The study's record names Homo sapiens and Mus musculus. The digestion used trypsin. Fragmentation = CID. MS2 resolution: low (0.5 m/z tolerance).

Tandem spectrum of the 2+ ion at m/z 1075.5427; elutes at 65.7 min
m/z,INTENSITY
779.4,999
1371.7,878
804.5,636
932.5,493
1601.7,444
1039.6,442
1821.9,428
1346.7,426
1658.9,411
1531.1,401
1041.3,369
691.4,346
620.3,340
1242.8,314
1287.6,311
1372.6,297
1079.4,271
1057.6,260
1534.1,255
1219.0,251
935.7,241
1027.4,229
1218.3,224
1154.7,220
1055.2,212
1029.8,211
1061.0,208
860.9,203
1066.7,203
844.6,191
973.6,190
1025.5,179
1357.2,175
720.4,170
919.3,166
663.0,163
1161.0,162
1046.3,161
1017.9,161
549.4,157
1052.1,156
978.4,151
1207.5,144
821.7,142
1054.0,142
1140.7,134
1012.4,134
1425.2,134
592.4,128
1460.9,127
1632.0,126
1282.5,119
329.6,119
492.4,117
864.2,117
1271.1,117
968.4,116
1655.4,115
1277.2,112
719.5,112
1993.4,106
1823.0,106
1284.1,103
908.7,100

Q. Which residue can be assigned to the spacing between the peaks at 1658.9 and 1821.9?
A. A residue mass of 163.1, that of tyrosine (Y), matches the observed gap of 163.0.

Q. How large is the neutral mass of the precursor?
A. Neutral mass: 2149.071 Da; formula: (m/z − 1.00728) × 2.

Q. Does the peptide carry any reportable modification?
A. Yes. What should be reported: a TMT 6/10/11-plex tag on the N-terminus.

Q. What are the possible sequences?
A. (tmt)-VYGAAIQFYEPYSQER
Assignment confidence: firm, 99%

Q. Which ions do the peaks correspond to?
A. 492.4 [b2], 549.4 [b3], 592.4 [a4], 620.3 [b4], 691.4 [b5], 779.4 [y6], 804.5 [b6], 908.7 [y7], 932.5 [b7], 1066.7 [precursor-H2O^2+], 1242.8 [b9], 1346.7 [y10], 1371.7 [b10], 1372.6 [b10 isotope], 1531.1 [y12], 1601.7 [y13], 1632.0 [b12], 1658.9 [y14], 1821.9 [y15], 1823.0 [y15 isotope]

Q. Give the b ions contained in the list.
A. b2, b3, b4, b5, b6, b7, b9, b10 and b12.

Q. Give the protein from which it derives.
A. DENN domain-containing protein 4C (Dennd4c, A6H8H2, Mus musculus), residues 267 to 282.

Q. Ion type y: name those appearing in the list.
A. y6, y7, y10, y12, y13, y14 and y15.